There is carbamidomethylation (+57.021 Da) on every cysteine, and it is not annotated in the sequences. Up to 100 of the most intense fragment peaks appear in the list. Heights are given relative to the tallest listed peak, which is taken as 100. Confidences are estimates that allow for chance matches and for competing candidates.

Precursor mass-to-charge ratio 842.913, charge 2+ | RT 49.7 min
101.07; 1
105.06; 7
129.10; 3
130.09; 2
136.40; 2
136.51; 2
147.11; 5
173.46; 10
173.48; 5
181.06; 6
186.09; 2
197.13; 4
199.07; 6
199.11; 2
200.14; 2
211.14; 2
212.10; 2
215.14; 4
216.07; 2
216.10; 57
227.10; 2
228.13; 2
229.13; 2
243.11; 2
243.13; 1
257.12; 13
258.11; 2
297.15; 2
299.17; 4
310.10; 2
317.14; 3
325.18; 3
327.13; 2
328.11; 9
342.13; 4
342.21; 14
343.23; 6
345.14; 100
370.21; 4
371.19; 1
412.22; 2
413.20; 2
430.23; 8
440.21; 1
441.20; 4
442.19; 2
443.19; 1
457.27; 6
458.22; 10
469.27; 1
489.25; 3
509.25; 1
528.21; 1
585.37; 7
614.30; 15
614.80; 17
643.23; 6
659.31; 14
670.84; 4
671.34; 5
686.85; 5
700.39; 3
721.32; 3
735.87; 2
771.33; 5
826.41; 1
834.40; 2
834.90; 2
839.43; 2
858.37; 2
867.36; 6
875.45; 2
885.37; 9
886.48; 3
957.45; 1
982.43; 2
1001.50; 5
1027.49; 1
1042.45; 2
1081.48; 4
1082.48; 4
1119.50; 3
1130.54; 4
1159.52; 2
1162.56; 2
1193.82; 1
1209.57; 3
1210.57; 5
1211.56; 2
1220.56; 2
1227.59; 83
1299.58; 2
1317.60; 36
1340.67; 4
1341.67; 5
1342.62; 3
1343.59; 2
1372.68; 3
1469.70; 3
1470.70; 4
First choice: SQEIPEDWDKNPVK (0.99)
Calculated mass: 1683.8104 Da
Matched intensity: 67%
Bonds covered: 10 of 13
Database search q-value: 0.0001
Protein: Protein disulfide-isomerase (H4Q32_005533, A0ABQ8N100)
Protein positions: 400-413
Protein's organism: Labeo rohita
Precursor neutral mass: 1683.811 Da
Peak identities:
147.11: y1
343.23: y3
457.27: y4
585.37: y5
700.39: y6
1001.50: y8
1130.54: y9
1227.59: y10
614.30: y10^2+
1340.67: y11
670.84: y11^2+
1469.70: y12
216.10: b2
345.14: b3
458.22: b4
129.10: y1-H2O
130.09: y1-NH3
1209.57: y10-H2O
1210.57: y10-NH3
199.07: b2-NH3
327.13: b3-H2O
328.11: b3-NH3
440.21: b4-H2O
441.20: b4-NH3
317.14: a3
430.23: a4
834.40: precursor-NH3^2+
197.13: PV internal
199.11: PE-CO internal
211.14: IP internal
212.10: NP internal
215.14: EI-CO internal
227.10: PE internal
243.13: EI internal
258.11: QE internal
342.13: PED internal
371.19: QEI internal
528.21: PEDW internal
643.23: PEDWD internal
771.33: PEDWDK internal
101.07: imm. Q
614.80: y10^2+ iso1
671.34: y11^2+ iso1
834.90: precursor-NH3^2+ iso1
1341.67: y11 iso1
1470.70: y12 iso1

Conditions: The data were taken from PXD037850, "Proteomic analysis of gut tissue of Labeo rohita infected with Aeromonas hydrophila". Species sampled: Labeo rohita. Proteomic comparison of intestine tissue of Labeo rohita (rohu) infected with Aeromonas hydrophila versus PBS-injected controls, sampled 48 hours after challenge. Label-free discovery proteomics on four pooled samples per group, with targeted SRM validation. Sample conditions: material: intestine tissue; treatment: vehicle (PBS injection); time: 48 hours post infection. Protein digestion was performed with trypsin. Fragment spectra were generated by HCD and measured on Orbitrap Fusion.